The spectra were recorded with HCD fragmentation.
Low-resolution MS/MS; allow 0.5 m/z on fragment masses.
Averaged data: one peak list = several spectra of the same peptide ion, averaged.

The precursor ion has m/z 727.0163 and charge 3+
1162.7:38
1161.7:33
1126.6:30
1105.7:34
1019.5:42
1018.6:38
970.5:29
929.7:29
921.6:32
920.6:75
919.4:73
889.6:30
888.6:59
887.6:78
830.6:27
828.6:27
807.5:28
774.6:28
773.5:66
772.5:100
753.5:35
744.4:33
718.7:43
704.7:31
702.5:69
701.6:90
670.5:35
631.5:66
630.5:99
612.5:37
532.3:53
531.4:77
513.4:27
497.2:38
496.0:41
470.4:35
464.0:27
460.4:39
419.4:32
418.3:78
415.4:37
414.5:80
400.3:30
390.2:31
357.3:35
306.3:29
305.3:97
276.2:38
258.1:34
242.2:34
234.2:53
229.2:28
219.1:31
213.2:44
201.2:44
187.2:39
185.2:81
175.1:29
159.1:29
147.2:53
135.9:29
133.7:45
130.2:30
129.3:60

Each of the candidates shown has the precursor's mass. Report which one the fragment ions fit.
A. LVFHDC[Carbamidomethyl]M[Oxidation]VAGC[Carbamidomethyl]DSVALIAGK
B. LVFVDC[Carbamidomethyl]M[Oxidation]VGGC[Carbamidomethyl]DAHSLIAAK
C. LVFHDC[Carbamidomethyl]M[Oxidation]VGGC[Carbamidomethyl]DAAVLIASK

The answer is C. Compare the matched b and y ions: 12 for A, 5 for B and 18 for C.

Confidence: confident, 99%
Peak identities: 147.2 -> y1; 234.2 -> y2; 305.3 -> y3; 418.3 -> y4; 531.4 -> y5; 630.5 -> y6; 701.6 -> y7; 887.6 -> y9; 1161.7 -> y12; 213.2 -> b2; 612.5 -> b5; 919.4 -> b7; 460.4 -> b7++; 1018.6 -> b8; 400.3 -> y4-H2O; 513.4 -> y5-H2O; 185.2 -> a2; 704.7 -> y14++ or b12++; 772.5 -> y8 or b6